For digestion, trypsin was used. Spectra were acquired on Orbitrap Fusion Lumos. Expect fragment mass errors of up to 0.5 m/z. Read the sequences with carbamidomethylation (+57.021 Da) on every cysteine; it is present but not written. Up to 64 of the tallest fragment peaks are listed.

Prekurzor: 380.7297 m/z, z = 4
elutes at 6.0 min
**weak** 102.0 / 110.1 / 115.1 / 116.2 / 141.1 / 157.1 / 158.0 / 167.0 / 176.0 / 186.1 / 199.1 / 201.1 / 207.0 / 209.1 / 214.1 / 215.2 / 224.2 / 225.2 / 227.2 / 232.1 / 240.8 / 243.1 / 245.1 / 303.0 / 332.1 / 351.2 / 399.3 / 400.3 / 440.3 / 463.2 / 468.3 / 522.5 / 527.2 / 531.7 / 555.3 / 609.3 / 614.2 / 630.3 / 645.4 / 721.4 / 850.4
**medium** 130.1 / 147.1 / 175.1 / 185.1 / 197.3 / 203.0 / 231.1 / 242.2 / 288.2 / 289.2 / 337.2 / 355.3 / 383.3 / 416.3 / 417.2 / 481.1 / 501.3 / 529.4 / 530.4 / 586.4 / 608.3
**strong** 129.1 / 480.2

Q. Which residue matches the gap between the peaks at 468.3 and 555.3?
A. Gap of 87.0 observed, consistent with residue mass 87.0 for serine (S).

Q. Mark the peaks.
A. {"y4": 480.2, "y1": 175.1, "b3": 355.3, "y4 isotope": 481.1, "y5": 608.3, "y3": 383.3, "b2": 242.2, "b3-18": 337.2, "b7^2+": 400.3, "y4^2+": 240.8, "y6": 721.4, "b2-17": 225.2, "b4": 468.3, "b2-18": 224.2, "a4": 440.3, "H immonium": 110.1, "y5 isotope": 609.3, "a2": 214.1, "y4-17": 463.2, "b5": 555.3, "y7": 850.4}

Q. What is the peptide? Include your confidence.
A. KLILSDELKPAHR
Reliability: very high, 99%

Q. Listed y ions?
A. y1, y3, y4, y5, y6 and y7.

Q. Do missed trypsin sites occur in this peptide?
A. 1 (after K1).

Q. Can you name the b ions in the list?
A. b2, b3, b4, b5 and b7.

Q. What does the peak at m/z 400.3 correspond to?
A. What appears at m/z 400.3 is b7^2+, namely the first 7 residues (KLILSDE), charge 2+.